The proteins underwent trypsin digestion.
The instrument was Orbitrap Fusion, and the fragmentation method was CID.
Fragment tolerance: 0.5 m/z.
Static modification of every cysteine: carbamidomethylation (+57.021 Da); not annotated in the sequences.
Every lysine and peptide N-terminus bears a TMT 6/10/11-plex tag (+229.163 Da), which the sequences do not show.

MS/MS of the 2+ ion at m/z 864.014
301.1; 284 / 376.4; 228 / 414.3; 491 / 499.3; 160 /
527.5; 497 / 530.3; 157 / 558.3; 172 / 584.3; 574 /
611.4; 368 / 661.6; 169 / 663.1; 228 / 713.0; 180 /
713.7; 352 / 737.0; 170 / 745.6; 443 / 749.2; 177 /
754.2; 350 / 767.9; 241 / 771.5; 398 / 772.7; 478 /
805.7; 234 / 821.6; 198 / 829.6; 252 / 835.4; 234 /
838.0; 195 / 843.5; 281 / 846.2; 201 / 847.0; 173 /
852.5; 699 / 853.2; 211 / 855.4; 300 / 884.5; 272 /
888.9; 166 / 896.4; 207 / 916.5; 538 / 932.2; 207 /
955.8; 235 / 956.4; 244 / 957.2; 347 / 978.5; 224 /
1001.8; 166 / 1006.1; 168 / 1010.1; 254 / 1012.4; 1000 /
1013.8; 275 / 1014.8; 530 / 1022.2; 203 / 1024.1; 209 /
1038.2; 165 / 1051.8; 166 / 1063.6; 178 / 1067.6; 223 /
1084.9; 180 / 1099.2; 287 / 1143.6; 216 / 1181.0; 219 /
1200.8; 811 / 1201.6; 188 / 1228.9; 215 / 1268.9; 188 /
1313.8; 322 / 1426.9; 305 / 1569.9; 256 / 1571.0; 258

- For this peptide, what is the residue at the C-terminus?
  The residue is arginine (R).

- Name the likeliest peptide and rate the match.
  1. ALLGMGALGALAGNLR: 99%

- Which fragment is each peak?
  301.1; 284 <b1> / 376.4; 228 <n/a> / 414.3; 491 <b2> / 499.3; 160 <a3> /
527.5; 497 <b3> / 530.3; 157 <y5> / 558.3; 172 <n/a> / 584.3; 574 <b4> /
611.4; 368 <n/a> / 661.6; 169 <n/a> / 663.1; 228 <n/a> / 713.0; 180 <n/a> /
713.7; 352 <n/a> / 737.0; 170 <n/a> / 745.6; 443 <n/a> / 749.2; 177 <n/a> /
754.2; 350 <n/a> / 767.9; 241 <n/a> / 771.5; 398 <y8> / 772.7; 478 <b6> /
805.7; 234 <n/a> / 821.6; 198 <n/a> / 829.6; 252 <n/a> / 835.4; 234 <n/a> /
838.0; 195 <n/a> / 843.5; 281 <b7> / 846.2; 201 <n/a> / 847.0; 173 <n/a> /
852.5; 699 <n/a> / 853.2; 211 <n/a> / 855.4; 300 <p-H2O++> / 884.5; 272 <y9> /
888.9; 166 <n/a> / 896.4; 207 <n/a> / 916.5; 538 <n/a> / 932.2; 207 <n/a> /
955.8; 235 <y10> / 956.4; 244 <n/a> / 957.2; 347 <n/a> / 978.5; 224 <n/a> /
1001.8; 166 <n/a> / 1006.1; 168 <n/a> / 1010.1; 254 <n/a> / 1012.4; 1000 <y11> /
1013.8; 275 <b9> / 1014.8; 530 <n/a> / 1022.2; 203 <n/a> / 1024.1; 209 <n/a> /
1038.2; 165 <n/a> / 1051.8; 166 <n/a> / 1063.6; 178 <n/a> / 1067.6; 223 <n/a> /
1084.9; 180 <n/a> / 1099.2; 287 <n/a> / 1143.6; 216 <y12> / 1181.0; 219 <n/a> /
1200.8; 811 <y13> / 1201.6; 188 <y13 13C> / 1228.9; 215 <n/a> / 1268.9; 188 <b12> /
1313.8; 322 <y14> / 1426.9; 305 <y15> / 1569.9; 256 <n/a> / 1571.0; 258 <n/a>

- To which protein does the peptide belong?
  Uncharacterized protein (PAPYR_9015, A0ABQ8UAY8), residues 1301 to 1316.

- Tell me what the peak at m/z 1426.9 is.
  The peak at m/z 1426.9 is assigned to y15, which represents the last 15 residues (LLGMGALGALAGNLR), charge 1+.